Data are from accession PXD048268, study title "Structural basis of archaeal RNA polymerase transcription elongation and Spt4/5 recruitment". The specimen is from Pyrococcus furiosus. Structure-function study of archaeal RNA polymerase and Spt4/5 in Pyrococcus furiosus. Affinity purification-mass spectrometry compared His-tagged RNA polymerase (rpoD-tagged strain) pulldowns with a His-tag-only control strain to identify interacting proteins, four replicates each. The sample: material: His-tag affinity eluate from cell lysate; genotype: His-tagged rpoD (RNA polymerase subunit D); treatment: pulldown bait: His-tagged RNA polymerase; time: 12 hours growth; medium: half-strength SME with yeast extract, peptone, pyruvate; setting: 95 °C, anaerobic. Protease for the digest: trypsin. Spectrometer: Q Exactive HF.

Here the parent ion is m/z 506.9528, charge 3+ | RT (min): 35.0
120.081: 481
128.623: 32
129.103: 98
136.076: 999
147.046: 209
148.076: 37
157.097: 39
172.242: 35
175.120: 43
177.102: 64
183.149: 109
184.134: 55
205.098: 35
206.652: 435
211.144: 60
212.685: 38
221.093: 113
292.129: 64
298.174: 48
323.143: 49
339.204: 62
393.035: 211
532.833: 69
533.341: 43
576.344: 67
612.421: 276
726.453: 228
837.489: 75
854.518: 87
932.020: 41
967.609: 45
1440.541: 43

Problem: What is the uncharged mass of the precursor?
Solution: That works out to 1517.837 Da: (m/z − 1.00728) × 3.

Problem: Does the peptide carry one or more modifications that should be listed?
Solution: No, none.

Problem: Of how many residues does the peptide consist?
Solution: Length: 13 residues.

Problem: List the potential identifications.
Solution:
* YGFSPLQNPVLRK (confidence 99%)

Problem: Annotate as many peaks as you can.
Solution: y5 612.421 | y6 726.453 | y7 854.518 | y8 967.609 | y9^2 532.833 | y10^2 576.344 | b2 221.093 | y1-H2O 129.103 | y7-NH3 837.489 | int. GF-CO 177.102 | int. PL-CO 183.149 | int. GF 205.098 | int. PL 211.144 | int. GFS 292.129 | int. SPL 298.174 | int. PLQ 339.204 | imm F 120.081 | imm Y 136.076

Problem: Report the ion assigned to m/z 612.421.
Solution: m/z 612.421 represents y5, namely the last 5 residues (PVLRK), charge 1+.

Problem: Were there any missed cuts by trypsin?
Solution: After R12; 1 in total.

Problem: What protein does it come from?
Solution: DUF1858 domain-containing protein (PFDSM3638_03455, A0A5C0XQ83), residues 111 to 123.